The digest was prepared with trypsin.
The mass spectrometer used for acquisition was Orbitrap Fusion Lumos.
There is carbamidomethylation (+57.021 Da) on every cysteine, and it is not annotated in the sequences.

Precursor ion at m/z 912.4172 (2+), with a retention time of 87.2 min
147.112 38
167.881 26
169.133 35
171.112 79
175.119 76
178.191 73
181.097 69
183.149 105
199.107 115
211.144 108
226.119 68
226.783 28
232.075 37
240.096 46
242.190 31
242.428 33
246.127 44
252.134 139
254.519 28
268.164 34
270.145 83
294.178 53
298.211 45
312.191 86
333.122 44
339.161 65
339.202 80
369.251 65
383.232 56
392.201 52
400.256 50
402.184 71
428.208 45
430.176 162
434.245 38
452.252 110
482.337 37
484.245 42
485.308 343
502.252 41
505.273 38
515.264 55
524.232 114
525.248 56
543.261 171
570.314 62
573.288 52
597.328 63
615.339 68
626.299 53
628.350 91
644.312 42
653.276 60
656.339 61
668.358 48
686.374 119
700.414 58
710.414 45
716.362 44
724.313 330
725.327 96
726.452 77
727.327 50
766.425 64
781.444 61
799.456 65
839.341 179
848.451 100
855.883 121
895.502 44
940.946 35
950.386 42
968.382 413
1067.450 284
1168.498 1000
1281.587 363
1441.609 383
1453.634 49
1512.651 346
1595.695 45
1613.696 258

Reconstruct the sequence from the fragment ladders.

Precursor (2+) at m/z 912.4172: neutral mass 1822.820 Da.

In the y series, reading runs from the C-terminus and begins at water plus a proton (19.018):
y1 175.119: +156.101 = R
y? 524.232: +349.113 = unidentified residues
y? 653.276: +129.044 = E
y? 724.313: +71.037 = A
y? 839.341: +115.028 = D
y? 968.382: +129.041 = E
y? 1067.450: +99.068 = V
y? 1168.498: +101.048 = T
y? 1281.587: +113.089 = L/I
y? 1441.609: +160.022 = C(+57.02)
y? 1512.651: +71.042 = A
y? 1613.696: +101.045 = T
Gap from the last y ion to MH+: 210.13 = possibly L/I + P

Here is the b series, read from the N-terminus and starting from a proton (1.007):
b2 211.144: +210.137 = possibly L/I + P
b3 312.191: +101.047 = T
b4 383.232: +71.041 = A
b5 543.261: +160.029 = C(+57.02)
b6 656.339: +113.078 = L/I

Together the steps give <gap 210.137>TACLTVEDAE<gap 349.113>R, with each open stretch written as its mass. Any L could be I.

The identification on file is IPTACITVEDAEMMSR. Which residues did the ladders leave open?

210.137 = IP (calculated 210.137)
349.113 = MMS (calculated 349.113)
Its calculated mass is 1822.826 Da, and the precursor gives 1822.820.

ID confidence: 0.99
Marked peaks:
ion	m/z
internal PT-CO	171.112
y1	175.119
internal PT-H2O	181.097
a2	183.149
internal PT	199.107
b2	211.144
internal AC	232.075
internal PTA-H2O	252.134
internal PTA	270.145
b3-H2O	294.178
b3	312.191
internal TAC	333.122
b4	383.232
internal PTAC	430.176
a5	515.264
y4	524.232
b5-H2O	525.248
b5	543.261
a6	628.350
internal PTACIT	644.312
y5	653.276
b6	656.339
y6	724.313
y7	839.341
y15++	855.883
y8	968.382
y9	1067.450
y10	1168.498
y11	1281.587
y12	1441.609
y13	1512.651
y14-H2O	1595.695
y14	1613.696